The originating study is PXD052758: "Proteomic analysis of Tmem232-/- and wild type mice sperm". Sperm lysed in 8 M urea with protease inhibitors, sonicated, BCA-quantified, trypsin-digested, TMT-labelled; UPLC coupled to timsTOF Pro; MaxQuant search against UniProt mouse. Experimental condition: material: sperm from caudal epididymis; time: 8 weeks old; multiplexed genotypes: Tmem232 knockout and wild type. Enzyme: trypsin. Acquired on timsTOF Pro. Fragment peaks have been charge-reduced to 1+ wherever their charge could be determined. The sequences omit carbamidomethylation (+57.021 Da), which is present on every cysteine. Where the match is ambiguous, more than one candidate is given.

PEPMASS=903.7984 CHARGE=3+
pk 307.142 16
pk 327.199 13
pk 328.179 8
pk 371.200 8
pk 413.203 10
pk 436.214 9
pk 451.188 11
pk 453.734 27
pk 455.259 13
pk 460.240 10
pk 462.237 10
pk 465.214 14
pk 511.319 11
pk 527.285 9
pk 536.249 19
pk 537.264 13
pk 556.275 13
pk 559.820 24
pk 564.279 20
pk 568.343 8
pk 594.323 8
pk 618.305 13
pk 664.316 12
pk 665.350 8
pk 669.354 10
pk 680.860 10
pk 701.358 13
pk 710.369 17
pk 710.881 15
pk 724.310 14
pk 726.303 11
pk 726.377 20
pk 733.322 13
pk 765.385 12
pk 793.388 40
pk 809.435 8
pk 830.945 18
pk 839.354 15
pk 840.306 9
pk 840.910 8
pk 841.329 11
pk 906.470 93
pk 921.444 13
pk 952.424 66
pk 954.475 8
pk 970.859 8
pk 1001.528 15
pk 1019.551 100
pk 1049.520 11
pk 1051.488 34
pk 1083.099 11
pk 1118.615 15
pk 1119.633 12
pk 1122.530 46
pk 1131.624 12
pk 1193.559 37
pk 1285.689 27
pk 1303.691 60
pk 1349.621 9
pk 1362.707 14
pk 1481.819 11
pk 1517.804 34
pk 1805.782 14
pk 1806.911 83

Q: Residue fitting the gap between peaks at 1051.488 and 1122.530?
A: That is a gap of 71.042, so it matches alanine (A) (residue mass 71.037).

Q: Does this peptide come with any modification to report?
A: No modification to report.

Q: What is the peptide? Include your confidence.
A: HTPELSQLIVNAGGVAAVIDCIGSCK
Match probability: 99%

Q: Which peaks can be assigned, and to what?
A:
  1019.551 b9
  906.470 b8
  952.424 y8
  1303.691 b12
  1122.530 y10
  793.388 b7
  1193.559 y11
  1051.488 y9
  1285.689 b12-H2O
  453.734 b8++
  559.820 b10++
  564.279 y5
  307.142 y2
  839.354 y7
  1118.615 b10
  1001.528 b9-H2O
  465.214 b4
  724.310 y6
  327.199 int IVN
  765.385 a7
  451.188 y4
  680.860 b13++

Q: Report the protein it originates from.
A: Sperm-associated antigen 6 (Spag6, Q9JLI7), residues 281 to 306.